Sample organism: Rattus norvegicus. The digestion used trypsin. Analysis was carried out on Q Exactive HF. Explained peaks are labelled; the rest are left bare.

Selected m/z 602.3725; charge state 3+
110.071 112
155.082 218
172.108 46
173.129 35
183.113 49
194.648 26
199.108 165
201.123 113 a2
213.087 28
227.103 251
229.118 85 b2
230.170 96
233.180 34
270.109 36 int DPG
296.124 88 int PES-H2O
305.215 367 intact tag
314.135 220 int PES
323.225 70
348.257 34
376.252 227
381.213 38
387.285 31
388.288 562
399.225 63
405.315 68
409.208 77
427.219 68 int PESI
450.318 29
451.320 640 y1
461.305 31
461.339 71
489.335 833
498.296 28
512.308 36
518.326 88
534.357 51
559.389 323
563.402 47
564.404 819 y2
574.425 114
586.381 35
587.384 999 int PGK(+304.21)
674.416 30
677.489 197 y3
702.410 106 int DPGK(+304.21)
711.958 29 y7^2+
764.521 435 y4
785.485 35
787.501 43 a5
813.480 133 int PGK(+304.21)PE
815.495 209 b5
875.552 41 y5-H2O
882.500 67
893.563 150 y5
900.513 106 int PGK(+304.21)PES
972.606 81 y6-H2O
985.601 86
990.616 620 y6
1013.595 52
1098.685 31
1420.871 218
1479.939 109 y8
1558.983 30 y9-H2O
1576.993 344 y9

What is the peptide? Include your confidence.
LDPGK(+304.21)PESILK(+304.21)
Confidence: almost certain

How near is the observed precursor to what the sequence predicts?
Error in ppm: +0.1 (calculated m/z 602.3725).